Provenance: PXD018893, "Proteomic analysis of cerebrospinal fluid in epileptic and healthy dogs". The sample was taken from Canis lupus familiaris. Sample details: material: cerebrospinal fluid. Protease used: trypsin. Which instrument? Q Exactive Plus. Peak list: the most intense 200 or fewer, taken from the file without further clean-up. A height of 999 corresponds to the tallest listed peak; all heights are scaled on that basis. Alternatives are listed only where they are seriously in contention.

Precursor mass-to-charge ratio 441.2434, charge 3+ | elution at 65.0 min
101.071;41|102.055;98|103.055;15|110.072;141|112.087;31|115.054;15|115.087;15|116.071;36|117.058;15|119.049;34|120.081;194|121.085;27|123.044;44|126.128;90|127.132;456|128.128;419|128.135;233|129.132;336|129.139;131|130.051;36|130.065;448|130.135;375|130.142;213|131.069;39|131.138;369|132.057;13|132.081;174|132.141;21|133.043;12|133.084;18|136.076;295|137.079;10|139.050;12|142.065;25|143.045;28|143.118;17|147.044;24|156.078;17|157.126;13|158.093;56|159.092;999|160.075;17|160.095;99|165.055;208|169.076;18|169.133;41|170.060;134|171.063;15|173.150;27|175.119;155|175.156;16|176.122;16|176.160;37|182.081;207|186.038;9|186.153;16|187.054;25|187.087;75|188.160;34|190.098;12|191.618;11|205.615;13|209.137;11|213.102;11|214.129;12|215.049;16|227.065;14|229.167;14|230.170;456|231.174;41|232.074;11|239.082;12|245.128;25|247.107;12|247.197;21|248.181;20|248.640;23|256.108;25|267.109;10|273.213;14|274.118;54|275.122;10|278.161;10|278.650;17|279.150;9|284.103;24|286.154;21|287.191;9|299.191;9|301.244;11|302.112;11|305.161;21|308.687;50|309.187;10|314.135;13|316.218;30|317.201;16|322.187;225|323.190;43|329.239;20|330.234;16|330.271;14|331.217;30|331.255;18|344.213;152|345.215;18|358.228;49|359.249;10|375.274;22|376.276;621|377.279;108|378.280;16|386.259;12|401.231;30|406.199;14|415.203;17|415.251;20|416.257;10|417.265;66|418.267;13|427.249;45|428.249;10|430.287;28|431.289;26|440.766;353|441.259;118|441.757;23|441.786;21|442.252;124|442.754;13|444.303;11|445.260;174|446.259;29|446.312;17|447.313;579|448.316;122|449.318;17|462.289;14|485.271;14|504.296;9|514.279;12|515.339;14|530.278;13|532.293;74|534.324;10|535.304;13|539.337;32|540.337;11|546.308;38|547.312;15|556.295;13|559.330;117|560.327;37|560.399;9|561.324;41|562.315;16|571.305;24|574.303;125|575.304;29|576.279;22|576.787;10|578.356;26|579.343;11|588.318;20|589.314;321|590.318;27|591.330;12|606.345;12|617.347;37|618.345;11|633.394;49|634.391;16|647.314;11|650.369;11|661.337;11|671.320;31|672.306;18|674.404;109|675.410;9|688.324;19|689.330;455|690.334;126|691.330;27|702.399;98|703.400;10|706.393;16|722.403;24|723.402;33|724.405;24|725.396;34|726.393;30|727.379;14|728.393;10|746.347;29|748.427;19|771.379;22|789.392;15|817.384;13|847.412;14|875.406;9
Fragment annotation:
376.28: y1 +K[TMT6plex]
447.31: y2 +A
633.39: y3 +W
317.20: y3++
344.21: b1 +[TMT6plex]-N
445.26: b2 +T
574.30: b3 +E
689.33: b4 +D
875.41: b5 +W
359.25: y1-NH3
430.29: y2-NH3
308.69: y3-NH3++
427.25: b2-H2O
556.30: b3-H2O
671.32: b4-H2O
672.31: b4-NH3
316.22: a1
417.27: a2
546.31: a3
661.34: a4
847.41: a5
274.12: int DW-CO
302.11: int DW
102.06: E immonium
159.09: W immonium
230.17: cleaved tag
126.13: reporter
127.13: reporter
128.13: reporter
128.14: reporter
129.13: reporter
129.14: reporter
130.14: reporter
130.14: reporter
131.14: reporter
132.14: reporter iso1
160.10: W immonium iso1
231.17: cleaved tag iso1
275.12: int DW-CO iso1
309.19: y3-NH3++ iso1
345.22: b1 iso1
377.28: y1 iso1
378.28: y1 iso2
418.27: a2 iso1
428.25: b2-H2O iso1
446.26: b2 iso1
448.32: y2 iso1
449.32: y2 iso2
547.31: a3 iso1
575.30: b3 iso1
690.33: b4 iso1
Match: [TMT6plex]-NTEDWAK[TMT6plex]
Probability: 98%
Error: +0.3 ppm
Intensity explained: 55%
Cleavages seen: 6 of 6
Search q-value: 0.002